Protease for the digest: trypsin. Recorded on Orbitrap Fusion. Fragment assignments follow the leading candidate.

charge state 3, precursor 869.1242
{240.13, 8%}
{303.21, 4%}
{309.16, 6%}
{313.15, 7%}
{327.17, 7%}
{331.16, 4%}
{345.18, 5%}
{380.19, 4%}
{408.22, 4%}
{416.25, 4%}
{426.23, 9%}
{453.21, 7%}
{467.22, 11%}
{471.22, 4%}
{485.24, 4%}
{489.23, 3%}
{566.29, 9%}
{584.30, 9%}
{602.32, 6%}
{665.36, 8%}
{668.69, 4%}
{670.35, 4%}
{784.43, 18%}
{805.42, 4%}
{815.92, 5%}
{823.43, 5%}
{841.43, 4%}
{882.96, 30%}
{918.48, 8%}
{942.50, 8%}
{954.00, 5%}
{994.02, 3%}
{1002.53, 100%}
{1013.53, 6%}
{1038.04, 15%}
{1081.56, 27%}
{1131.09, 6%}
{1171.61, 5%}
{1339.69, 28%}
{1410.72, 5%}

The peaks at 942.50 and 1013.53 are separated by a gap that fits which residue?
The residue mass of alanine (A) is 71.04, which matches the gap of 71.03.

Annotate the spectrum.
* 240.13 = b3-H2O+
* 303.21 = y2+
* 327.17 = b4-H2O+
* 331.16 = internal SGSV
* 345.18 = b4+
* 426.23 = b5-H2O+
* 485.24 = internal PASAAS
* 584.30 = b7-H2O+
* 602.32 = b7+
* 670.35 = y14++
* 784.43 = y7+
* 823.43 = b10-H2O+
* 841.43 = b10+
* 882.96 = y19++
* 918.48 = y20++
* 942.50 = y9+
* 954.00 = y21++
* 994.02 = y22-NH3++
* 1002.53 = y22++
* 1013.53 = y10+
* 1038.04 = y23++
* 1081.56 = y24++
* 1131.09 = y25++
* 1171.61 = y12+
* 1339.69 = y14+
* 1410.72 = y15+

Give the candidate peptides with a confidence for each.
LSGSVSAPAAPVSAAPASAASAPASPEKR, probability 99%

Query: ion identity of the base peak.
What appears at m/z 1002.53 is y22++, namely the last 22 residues (PAAPVSAAPASAASAPASPEKR), charge 2+.

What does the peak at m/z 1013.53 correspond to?
The identity of the m/z 1013.53 peak is y10+: the last 10 residues (ASAPASPEKR), charge 1+.

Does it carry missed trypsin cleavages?
1, after K28.